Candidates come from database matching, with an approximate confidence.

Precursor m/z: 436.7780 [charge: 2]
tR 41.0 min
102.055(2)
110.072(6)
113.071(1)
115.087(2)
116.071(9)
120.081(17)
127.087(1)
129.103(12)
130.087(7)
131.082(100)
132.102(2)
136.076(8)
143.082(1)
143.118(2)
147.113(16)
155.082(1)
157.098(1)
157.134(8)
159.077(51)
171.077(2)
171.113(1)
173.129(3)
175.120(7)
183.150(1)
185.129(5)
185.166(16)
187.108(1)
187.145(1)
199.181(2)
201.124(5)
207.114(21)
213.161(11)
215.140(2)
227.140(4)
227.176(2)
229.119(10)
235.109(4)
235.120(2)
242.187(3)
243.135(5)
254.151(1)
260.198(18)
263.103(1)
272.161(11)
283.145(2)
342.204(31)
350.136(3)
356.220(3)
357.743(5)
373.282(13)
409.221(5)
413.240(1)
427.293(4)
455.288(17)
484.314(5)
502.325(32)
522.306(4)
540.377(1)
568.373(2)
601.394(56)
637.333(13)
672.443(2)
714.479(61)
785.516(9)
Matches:
1. SALVELLK | secure
Elemental formula: C40H73N9O12; Theoretical neutral mass: 871.5379 Da; Bond coverage: 7 of 7; Residues whose order the peaks leave open: none
Explained peaks: {"y1": 147.113, "y2": 260.198, "y3": 373.282, "y4": 502.325, "y5": 601.394, "y6": 714.479, "y6 2+": 357.743, "y7": 785.516, "b2": 159.077, "b3": 272.161, "y1-H2O": 129.103, "y1-NH3": 130.087, "y2-H2O": 242.187, "y4-H2O": 484.314, "b3-H2O": 254.151, "a2": 131.082, "AL-CO internal": 157.134, "AL internal": 185.129, "LV-CO internal": 185.166, "LL-CO internal": 199.181, "VE-CO internal": 201.124, "LV internal": 213.161, "EL-CO internal": 215.140, "LL internal": 227.176, "VE internal": 229.119, "EL internal": 243.135, "LVE internal": 342.204, "ELL internal": 356.220, "ALVE internal": 413.240, "LVEL internal": 455.288, "immonium E": 102.055}

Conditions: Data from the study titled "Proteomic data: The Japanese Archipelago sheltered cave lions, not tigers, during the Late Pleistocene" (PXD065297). Sample details: organism: Panthera tigris; material: bone; setting: modern museum specimen; extract: ammonium bicarbonate extraction, trypsin digestion. Protein digestion was performed with trypsin. Tandem mass spectra were obtained on Orbitrap Exploris 480 by means of HCD fragmentation.